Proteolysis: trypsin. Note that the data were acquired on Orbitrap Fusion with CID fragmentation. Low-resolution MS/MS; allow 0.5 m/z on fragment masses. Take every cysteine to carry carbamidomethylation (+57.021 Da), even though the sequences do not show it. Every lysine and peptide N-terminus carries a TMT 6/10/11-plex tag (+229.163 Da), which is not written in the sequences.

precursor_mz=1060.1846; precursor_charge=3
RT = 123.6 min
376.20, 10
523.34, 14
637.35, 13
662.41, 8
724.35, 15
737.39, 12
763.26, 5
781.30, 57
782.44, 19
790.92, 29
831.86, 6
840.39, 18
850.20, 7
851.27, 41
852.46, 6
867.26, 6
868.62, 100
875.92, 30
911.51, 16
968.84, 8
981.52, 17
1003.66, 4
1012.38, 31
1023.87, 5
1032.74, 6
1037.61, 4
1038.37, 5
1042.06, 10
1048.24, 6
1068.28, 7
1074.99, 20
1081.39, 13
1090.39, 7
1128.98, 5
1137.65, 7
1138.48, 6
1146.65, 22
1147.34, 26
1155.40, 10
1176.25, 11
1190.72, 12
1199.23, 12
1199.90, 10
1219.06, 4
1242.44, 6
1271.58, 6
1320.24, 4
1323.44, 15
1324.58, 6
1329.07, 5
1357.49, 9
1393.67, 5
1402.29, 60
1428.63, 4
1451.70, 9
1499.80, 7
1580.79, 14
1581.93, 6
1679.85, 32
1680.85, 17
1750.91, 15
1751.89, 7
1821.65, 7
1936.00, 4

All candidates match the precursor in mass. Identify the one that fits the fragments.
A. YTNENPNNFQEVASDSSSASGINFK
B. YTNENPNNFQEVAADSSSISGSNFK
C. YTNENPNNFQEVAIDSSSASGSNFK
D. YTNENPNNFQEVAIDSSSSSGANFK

Answer: B

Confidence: very strong
Annotation: 376.20 y1 | 523.34 y2 | 637.35 y3 | 724.35 y4 | 781.30 y5 | 868.62 y6 | 981.52 y7 | 1155.40 y9 | 1242.44 y10 | 1357.49 y11 | 1428.63 y12 | 1499.80 y13 | 737.39 b4 | 851.27 b5 | 1323.44 b9 | 1451.70 b10 | 1580.79 b11 | 1679.85 b12 | 840.39 b12^2+ | 1750.91 b13 | 875.92 b13^2+ | 1821.65 b14 | 911.51 b14^2+ | 968.84 b15^2+ | 1012.38 b16^2+ | 1199.90 b20^2+ | 1271.58 b22^2+ | 1402.29 b24^2+ | 763.26 y5-H2O | 1137.65 y9-H2O | 1003.66 b16-H2O^2+ | 1090.39 b18-H2O^2+ | 1147.34 b19-H2O^2+ | 1190.72 b20-H2O^2+ | 1219.06 b21-H2O^2+ | 790.92 y14-H2O^2+ or b11^2+ | 782.44 y5 isotope | 852.46 b5 isotope | 1324.58 b9 isotope | 1581.93 b11 isotope | 1680.85 b12 isotope | 1751.89 b13 isotope